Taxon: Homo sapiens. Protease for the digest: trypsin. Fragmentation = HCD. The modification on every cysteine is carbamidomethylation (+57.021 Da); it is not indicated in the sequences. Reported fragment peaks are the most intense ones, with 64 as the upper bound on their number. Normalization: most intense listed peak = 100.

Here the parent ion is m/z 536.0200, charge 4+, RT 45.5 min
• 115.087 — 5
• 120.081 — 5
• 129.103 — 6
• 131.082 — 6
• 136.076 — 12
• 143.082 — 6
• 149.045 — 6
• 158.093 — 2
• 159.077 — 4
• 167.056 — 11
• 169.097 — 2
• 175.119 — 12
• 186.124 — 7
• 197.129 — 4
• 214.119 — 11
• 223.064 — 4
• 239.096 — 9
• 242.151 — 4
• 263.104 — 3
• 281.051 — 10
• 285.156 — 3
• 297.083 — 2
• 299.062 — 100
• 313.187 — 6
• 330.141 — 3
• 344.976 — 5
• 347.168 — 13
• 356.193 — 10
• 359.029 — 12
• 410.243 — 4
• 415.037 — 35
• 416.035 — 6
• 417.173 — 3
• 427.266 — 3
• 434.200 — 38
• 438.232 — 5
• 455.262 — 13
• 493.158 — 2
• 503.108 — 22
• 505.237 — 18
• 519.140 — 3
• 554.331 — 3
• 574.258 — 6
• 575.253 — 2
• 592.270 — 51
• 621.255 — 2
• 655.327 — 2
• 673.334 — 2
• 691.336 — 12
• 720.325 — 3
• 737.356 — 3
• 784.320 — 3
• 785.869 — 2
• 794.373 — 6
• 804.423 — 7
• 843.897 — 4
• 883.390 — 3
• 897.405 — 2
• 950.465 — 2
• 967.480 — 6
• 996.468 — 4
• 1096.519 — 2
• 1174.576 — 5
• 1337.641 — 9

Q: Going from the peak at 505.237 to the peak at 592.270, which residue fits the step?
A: Gap of 87.033 observed, consistent with residue mass 87.032 for serine (S).

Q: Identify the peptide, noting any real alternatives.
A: AAVNVVDFDDKYIVSASGDR [99%]

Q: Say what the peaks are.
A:
a2 115.087
F immonium 120.081
internal SA-CO 131.082
Y immonium 136.076
b2 143.082
y1-NH3 158.093
internal SA 159.077
y1 175.119
internal VN-CO 186.124
internal VN 214.119
b3 242.151
internal DF 263.104
internal AVN 285.156
internal VNV 313.187
y3-NH3 330.141
y3 347.168
b4 356.193
y4-NH3 417.173
a5 427.266
y4 434.200
b5-NH3 438.232
b5 455.262
internal DFDD 493.158
y5 505.237
b6 554.331
y6-H2O 574.258
y6 592.270
y7-H2O 673.334
y7 691.336
y14^2 794.373
y8 804.423
y15^2 843.897
y17^2 950.465
y9 967.480
b11 1174.576
b12 1337.641

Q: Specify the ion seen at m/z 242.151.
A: m/z 242.151: b3, the first 3 residues (AAV), charge 1+.

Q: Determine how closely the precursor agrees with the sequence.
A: Referenced to the computed m/z of 536.0182, the error is +3.4 ppm.

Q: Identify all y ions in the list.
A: y1, y3, y4, y5, y6, y7, y8, y9, y14, y15 and y17.